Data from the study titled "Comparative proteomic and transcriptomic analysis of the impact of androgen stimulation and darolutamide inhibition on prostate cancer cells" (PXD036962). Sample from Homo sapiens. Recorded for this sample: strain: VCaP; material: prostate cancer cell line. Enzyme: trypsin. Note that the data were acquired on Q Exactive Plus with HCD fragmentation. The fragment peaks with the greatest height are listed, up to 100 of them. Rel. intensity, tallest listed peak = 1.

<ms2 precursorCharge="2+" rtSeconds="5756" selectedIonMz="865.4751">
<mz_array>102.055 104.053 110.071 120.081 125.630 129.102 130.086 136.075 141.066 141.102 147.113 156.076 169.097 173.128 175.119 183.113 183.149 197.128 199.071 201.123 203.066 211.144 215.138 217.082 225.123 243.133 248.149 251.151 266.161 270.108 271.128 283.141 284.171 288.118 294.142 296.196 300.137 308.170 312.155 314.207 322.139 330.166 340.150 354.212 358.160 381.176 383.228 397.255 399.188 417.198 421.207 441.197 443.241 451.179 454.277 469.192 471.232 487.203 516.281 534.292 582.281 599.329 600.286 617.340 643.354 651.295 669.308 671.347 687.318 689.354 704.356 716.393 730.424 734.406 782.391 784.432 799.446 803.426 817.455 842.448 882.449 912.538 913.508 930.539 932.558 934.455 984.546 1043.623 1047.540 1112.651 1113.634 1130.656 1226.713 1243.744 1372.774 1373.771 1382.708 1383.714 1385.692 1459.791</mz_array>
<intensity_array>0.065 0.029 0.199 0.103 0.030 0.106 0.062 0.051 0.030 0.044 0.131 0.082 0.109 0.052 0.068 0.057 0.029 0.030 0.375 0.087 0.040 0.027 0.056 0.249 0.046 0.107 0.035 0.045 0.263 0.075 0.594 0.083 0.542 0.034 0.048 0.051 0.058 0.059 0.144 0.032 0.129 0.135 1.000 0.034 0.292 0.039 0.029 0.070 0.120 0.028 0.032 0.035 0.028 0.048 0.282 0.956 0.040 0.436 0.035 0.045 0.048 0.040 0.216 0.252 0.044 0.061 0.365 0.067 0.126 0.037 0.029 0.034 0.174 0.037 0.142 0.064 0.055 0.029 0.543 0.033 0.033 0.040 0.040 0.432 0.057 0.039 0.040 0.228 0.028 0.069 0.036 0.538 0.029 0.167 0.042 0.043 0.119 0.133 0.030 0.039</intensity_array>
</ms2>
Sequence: (+27.99)-ELSELSLLSLYGIHK (prob. 90%)
Modified residues: formylation on the N-terminus
Formula: C79H128N18O25
Precursor mass error: +3.4 ppm
Backbone bonds with an ion: 13 of 14
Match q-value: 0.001
Protein: Prostatic acid phosphatase (ACP3, P15309)
Protein's organism: Homo sapiens
Observed mass: 1728.936 Da
Residues whose order the peaks leave open: E1-L2
Peaks accounted for:
| m/z | ion |
|---|---|
| 102.055 | immonium E |
| 110.071 | immonium H |
| 129.102 | y1-H2O |
| 130.086 | y1-NH3 |
| 136.075 | immonium Y |
| 147.113 | y1 |
| 173.128 | LS-CO internal |
| 183.113 | LS-H2O internal |
| 199.071 | SE-H2O internal |
| 201.123 | LS internal |
| 217.082 | SE internal |
| 243.133 | a2 |
| 251.151 | IH internal |
| 266.161 | y2-H2O |
| 271.128 | b2 |
| 284.171 | y2 |
| 296.196 | LSL-H2O internal |
| 308.170 | GIH internal |
| 314.207 | LSL internal |
| 330.166 | a3 |
| 340.150 | b3-H2O |
| 358.160 | b3 |
| 397.255 | y3 |
| 417.198 | SELS internal |
| 421.207 | SLYG internal |
| 454.277 | y4 |
| 469.192 | b4-H2O |
| 471.232 | YGIH internal |
| 487.203 | b4 |
| 582.281 | b5-H2O |
| 600.286 | b5 |
| 617.340 | y5 |
| 669.308 | b6-H2O |
| 687.318 | b6 |
| 730.424 | y6 |
| 782.391 | b7-H2O |
| 799.446 | y7-H2O |
| 817.455 | y7 |
| 913.508 | y8-NH3 |
| 930.539 | y8 |
| 1043.623 | y9 |
| 1112.651 | y10-H2O |
| 1113.634 | y10-NH3 |
| 1130.656 | y10 |
| 1226.713 | y11-NH3 |
| 1243.744 | y11 |
| 1372.774 | y12 |
| 1373.771 | y12 13C |